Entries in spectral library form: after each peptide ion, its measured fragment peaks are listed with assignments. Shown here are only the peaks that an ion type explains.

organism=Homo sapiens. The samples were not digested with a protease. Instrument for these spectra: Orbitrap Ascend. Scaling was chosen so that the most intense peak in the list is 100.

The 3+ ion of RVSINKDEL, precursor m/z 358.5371
114.091[8.3] y1-H2O+
120.081[20.4] b2-NH3++
132.102[7.2] y1+
228.182[9.5] a2+
239.149[9.6] b2-NH3+
256.177[37.0] b2+
315.214[20.5] a3+
325.198[17.6] b3-H2O+
343.209[100.0] b3+
407.232[14.6] b7++
428.297[22.8] a4+
456.292[9.5] b4+
487.213[6.5] int NKDE
504.265[9.9] y4+
570.334[18.8] b5+
600.297[5.6] y5-H2O+
618.309[16.8] y5+
795.447[24.2] b7-H2O+
917.498[8.0] y8+
1073.594[73.9] precursor+
Est. probability: 0.99

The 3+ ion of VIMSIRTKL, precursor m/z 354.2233
132.102[3.0] y1+
185.165[21.9] a2+
191.086[5.4] int MS-CO
213.161[2.4] b2+
219.080[4.6] int MS
350.723[2.7] y6-NH3++
357.225[2.5] int SIR
359.235[3.7] y6++
415.750[2.5] y7-H2O++
488.268[2.5] int MSIR
499.338[4.8] y4-H2O+
500.320[3.1] y4-NH3+
517.347[5.1] y4+
630.430[17.4] y5+
699.454[3.8] y6-H2O+
700.441[5.8] y6-NH3+
717.465[100.0] y6+
830.495[5.6] y7-H2O+
848.504[62.0] y7+
Est. probability: 0.99

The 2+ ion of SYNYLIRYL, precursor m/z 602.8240
136.076[100.0] imm(Y)
223.108[57.4] a2+
251.103[6.9] b2+
365.146[4.5] b3+
451.268[14.5] y3+
528.210[5.3] b4+
564.353[26.7] y4+
677.434[32.2] y5+
840.500[31.5] y6+
954.544[60.7] y7+
Est. probability: 0.99

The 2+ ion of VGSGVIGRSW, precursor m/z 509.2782
129.102[7.5] a2+
157.097[54.2] b2+
273.156[6.6] a4+
301.150[10.7] b4+
372.224[10.7] a5+
400.221[7.2] b5+
505.252[54.4] y4+
618.336[100.0] y5+
774.426[30.5] y7+
843.449[9.9] y8-H2O+
861.457[34.7] y8+
918.481[61.2] y9+
Est. probability: 0.99